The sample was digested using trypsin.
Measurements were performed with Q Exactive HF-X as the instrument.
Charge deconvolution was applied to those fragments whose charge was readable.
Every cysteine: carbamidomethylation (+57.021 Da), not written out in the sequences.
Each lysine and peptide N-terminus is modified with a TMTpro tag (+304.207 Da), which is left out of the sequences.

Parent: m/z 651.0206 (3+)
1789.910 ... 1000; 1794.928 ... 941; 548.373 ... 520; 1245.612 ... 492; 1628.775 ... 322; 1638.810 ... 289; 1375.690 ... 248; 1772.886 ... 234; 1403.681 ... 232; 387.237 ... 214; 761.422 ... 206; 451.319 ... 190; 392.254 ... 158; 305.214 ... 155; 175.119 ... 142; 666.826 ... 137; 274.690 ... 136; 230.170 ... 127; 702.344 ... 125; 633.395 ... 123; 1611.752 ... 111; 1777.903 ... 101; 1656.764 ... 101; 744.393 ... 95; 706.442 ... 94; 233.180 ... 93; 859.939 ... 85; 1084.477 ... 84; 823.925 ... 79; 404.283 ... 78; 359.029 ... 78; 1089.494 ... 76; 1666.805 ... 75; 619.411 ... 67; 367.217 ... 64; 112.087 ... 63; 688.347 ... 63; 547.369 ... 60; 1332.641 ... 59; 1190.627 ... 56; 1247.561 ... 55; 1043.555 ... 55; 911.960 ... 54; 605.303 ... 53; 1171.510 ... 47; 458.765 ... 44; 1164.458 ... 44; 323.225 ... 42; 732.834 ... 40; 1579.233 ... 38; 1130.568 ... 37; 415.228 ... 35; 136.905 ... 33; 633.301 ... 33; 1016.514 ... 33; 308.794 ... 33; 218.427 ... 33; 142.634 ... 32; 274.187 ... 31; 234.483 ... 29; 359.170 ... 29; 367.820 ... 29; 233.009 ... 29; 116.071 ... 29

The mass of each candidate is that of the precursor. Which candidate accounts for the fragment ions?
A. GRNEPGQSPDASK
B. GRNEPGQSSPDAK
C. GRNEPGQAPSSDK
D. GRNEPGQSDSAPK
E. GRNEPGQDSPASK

Option: D; peptide: GRNEPGQSDSAPK.

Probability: 99%
Identified fragments: [(548.373, "y2+"), (1245.612, "b9+"), (1375.690, "a11+"), (1403.681, "b11+"), (761.422, "b4+"), (451.319, "y1+"), (305.214, "whole tag"), (666.826, "b10++"), (274.690, "y2++"), (702.344, "b11++"), (744.393, "b4-NH3+"), (706.442, "y4+"), (619.411, "y3+"), (112.087, "immonium R-NH3"), (1332.641, "b10+"), (1190.627, "y9+"), (1043.555, "b7+")]